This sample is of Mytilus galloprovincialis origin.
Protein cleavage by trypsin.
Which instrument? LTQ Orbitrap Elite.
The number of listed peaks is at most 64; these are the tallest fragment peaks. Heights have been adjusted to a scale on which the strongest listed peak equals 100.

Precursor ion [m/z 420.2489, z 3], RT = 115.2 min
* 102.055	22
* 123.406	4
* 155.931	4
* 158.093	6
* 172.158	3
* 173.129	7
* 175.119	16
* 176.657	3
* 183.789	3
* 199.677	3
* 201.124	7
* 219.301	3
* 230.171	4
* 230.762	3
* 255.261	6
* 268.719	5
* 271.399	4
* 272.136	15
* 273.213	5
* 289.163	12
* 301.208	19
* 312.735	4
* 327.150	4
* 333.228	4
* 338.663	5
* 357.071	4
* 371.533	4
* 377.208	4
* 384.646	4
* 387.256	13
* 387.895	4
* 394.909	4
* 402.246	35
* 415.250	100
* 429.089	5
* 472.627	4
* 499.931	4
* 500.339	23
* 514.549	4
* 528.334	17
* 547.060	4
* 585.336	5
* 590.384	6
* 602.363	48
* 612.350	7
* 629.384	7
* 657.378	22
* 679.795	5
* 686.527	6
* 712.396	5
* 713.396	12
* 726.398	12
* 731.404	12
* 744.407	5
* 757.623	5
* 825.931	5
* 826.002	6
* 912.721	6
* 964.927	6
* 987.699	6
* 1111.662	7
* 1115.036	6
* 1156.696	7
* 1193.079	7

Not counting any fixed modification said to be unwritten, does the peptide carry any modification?
Yes, list a TMT 6/10/11-plex tag on the N-terminus.

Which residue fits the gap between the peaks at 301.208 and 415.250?
That is a gap of 114.042, so it matches asparagine (N) (residue mass 114.043).

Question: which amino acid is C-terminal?
Arginine, symbol R.

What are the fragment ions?
175.119 [y1 +R], 289.163 [y2 +N], 402.246 [y3 +I], 602.363 [y5 +SI], 731.404 [y6 +E], 301.208 [b1 +(tmt)-A], 415.250 [b2 +N], 528.334 [b3 +I], 657.378 [b4 +E], 744.407 [b5 +S], 158.093 [y1-NH3], 272.136 [y2-NH3], 585.336 [y5-NH3], 713.396 [y6-H2O], 726.398 [b5-H2O], 273.213 [a1], 387.256 [a2], 500.339 [a3], 629.384 [a4], 173.129 [internal-SI-CO], 201.124 [internal-SI], 102.055 [immonium E], 230.171 [cleaved tag]

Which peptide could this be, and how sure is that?
(tmt)-ANIESIINR
Probability: 0.99